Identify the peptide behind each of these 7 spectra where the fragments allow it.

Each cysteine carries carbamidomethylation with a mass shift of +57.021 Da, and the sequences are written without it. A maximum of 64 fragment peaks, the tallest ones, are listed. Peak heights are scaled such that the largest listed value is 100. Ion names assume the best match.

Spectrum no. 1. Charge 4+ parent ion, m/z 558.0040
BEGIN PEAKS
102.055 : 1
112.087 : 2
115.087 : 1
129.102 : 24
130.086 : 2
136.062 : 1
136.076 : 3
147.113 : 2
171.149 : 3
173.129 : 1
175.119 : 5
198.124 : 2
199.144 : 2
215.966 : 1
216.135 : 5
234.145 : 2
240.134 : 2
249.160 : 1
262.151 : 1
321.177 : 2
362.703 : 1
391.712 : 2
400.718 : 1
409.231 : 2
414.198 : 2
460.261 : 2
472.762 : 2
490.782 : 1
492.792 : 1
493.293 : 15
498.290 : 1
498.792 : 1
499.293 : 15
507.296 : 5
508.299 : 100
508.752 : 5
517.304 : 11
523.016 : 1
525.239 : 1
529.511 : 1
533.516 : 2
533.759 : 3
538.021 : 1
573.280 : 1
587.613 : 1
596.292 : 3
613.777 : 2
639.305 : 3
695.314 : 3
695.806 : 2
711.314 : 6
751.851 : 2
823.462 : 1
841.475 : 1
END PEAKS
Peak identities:
mz,ion
147.113,y1
234.145,y2
321.177,y3
596.292,y6
711.314,y7
613.777,y12(2+)
695.314,y13(2+)
751.851,y14(2+)
573.280,y16(3+)
216.135,b2
695.806,b12(2+)
129.102,y1-18
130.086,y1-17
198.124,b2-18
414.198,b4-98
533.516,parent-98(4+)
102.055,E immonium
136.076,Y immonium
533.759,parent-98(4+) 13C
Possible identities:
#1 SKS[Phospho]ESKLYNGSEKDSSTSSK (40%)
#2 S[Phospho]KSESKLYNGSEKDSSTSSK (30%)
#3 SKSES[Phospho]KLYNGSEKDSSTSSK (20%)
The fragments leave the site open.
Protein's organism: Homo sapiens

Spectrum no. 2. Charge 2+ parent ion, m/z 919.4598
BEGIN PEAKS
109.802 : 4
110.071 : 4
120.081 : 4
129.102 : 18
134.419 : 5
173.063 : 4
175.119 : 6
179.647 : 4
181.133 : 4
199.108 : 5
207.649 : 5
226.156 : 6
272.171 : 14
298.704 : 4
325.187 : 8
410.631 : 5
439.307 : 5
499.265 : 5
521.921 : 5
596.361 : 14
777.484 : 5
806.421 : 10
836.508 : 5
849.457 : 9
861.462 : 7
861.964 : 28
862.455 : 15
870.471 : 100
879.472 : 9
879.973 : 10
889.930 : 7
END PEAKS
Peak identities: nothing assigned
Possible identities: none found

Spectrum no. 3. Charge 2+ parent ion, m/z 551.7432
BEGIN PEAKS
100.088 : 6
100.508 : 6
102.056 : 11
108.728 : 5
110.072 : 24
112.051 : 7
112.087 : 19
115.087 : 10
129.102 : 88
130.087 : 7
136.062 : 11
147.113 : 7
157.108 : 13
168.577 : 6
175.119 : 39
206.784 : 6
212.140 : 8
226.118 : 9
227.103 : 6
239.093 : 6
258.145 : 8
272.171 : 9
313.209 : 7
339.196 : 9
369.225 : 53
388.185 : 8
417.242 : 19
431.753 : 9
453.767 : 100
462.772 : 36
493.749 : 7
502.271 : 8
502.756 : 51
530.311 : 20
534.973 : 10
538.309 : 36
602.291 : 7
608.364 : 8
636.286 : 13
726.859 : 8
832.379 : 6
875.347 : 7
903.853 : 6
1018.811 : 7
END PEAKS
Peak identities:
mz,ion
175.119,y1
272.171,y2
369.225,y3
157.108,y1-18
608.364,y5-98
388.185,y6-98(2+)
212.140,b2-18
636.286,b5-98
502.756,parent-98(2+)
112.087,R-17 immonium
Possible identities:
#1 TKS[Phospho]RT[Phospho]PPR (80%)
#2 T[Phospho]KSRT[Phospho]PPR (15%)
The fragments leave the site open.
Protein's organism: Homo sapiens

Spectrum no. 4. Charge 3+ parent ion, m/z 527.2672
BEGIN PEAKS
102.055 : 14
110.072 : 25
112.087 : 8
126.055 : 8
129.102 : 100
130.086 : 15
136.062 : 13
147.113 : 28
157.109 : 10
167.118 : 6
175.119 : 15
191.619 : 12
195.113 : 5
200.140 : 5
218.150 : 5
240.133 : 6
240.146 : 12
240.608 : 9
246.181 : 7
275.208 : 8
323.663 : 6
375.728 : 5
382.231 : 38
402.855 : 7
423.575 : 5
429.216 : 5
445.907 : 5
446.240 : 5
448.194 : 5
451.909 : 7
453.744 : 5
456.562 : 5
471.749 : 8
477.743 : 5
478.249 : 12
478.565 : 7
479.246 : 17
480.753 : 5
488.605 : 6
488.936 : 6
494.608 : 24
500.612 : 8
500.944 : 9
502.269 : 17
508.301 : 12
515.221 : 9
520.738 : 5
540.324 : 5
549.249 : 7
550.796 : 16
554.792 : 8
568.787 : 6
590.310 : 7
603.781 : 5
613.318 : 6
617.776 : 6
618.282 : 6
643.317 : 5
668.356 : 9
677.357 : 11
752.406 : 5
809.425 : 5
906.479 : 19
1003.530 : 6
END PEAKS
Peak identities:
mz,ion
147.113,y1
275.208,y2
540.324,y5
752.406,y7
809.425,y8
906.479,y9
453.744,y9(2+)
1003.530,y10
502.269,y10(2+)
550.796,y11(2+)
157.109,b2(2+)
240.608,b3(2+)
520.738,b9(2+)
549.249,b10(2+)
617.776,b11(2+)
129.102,y1-18
130.086,y1-17
382.231,b3-98
191.619,b3-98(2+)
240.146,b4-98(2+)
471.749,b9-98(2+)
568.787,b11-98(2+)
668.356,b13-98(2+)
494.608,parent-98(3+)
167.118,int. PP-28
195.113,int. PP
200.140,int. AK
446.240,int. PPPGP
110.072,H immonium
112.087,R-17 immonium
618.282,b11(2+) 13C
Possible identities:
#1 RRS[Phospho]PPPGPDGHAKK (99%)
Modifications: phosphorylation on S3
Intensity explained: 63%
Protein's organism: Homo sapiens

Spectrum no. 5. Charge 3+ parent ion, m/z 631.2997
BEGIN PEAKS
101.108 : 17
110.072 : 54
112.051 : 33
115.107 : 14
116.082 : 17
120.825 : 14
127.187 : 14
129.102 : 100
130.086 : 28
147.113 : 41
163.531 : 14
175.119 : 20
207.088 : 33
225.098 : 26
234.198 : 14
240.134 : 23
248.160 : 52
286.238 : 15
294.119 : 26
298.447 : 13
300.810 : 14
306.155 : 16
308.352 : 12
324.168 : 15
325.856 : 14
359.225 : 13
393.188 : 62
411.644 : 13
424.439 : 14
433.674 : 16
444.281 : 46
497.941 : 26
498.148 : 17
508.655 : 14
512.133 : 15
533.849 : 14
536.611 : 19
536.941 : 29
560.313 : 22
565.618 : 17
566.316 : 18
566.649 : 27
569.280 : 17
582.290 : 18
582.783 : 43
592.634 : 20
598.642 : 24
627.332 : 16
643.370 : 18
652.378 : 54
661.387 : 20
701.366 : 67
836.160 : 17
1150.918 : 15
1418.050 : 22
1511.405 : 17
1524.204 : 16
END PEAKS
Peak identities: nothing assigned
Possible identities: not identified

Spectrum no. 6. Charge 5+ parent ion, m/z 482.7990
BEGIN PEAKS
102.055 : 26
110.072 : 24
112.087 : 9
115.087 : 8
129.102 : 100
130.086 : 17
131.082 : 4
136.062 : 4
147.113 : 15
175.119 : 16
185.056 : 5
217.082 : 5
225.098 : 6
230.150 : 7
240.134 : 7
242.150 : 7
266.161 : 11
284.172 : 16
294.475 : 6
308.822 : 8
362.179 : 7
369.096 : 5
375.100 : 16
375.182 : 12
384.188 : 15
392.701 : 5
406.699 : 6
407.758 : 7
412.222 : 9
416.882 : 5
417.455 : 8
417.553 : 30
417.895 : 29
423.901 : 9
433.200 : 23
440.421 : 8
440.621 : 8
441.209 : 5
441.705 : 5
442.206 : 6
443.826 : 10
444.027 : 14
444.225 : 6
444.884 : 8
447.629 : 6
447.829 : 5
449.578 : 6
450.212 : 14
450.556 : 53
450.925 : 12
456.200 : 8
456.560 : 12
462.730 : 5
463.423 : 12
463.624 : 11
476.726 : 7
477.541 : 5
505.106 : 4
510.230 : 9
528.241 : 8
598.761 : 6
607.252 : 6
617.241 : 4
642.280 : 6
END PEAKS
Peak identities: nothing assigned
Possible identities: no confident match

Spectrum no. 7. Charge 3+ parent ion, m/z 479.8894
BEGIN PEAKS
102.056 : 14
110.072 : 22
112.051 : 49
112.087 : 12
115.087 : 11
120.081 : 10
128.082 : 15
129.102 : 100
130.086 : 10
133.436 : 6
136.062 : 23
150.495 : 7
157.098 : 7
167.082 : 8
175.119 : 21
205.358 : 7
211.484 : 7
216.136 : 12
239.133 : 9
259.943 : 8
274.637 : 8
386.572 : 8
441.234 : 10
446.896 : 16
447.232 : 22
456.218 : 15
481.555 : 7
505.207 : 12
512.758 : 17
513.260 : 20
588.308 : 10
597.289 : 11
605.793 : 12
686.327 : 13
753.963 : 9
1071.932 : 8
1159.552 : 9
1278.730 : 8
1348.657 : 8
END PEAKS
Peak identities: nothing assigned
Possible identities: none found

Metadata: The biological material was derived from Homo sapiens. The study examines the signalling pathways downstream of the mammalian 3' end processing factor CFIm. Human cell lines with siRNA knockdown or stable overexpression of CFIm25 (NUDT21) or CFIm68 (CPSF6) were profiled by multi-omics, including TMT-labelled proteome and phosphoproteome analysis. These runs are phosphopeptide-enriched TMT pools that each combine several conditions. Note that the instrument was Q Exactive HF.